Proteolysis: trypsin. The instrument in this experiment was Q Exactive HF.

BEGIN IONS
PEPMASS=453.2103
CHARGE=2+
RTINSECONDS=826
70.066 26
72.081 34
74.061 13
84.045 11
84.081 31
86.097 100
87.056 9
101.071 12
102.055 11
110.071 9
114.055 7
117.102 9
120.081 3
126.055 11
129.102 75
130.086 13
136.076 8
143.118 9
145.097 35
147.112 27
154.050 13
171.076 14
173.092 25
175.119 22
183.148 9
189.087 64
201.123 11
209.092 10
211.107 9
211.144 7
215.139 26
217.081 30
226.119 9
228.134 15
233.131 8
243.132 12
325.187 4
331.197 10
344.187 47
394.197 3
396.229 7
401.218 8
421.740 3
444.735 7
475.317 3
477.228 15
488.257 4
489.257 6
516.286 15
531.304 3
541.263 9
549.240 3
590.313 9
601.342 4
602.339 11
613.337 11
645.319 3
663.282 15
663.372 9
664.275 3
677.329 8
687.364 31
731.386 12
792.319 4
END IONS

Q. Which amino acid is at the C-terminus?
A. R = arginine.

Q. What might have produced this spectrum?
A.
- IENNMER 98%

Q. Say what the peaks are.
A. 175.119 = y1 +R | 549.240 = y4 +NME | 663.282 = y5 +N | 792.319 = y6 +E | 243.132 = b2 +IE | 215.139 = a2 | 84.045 = Imm-E-H2O | 86.097 = Imm-L/I | 87.056 = Imm-N | 102.055 = Imm-E

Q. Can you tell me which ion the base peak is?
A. The m/z 86.097 peak is Imm-L/I, meaning the immonium ion of leucine or isoleucine.

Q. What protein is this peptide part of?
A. ATP-dependent Clp protease proteolytic subunit (100114615, A0A7M7M2C0), residues 187 to 193.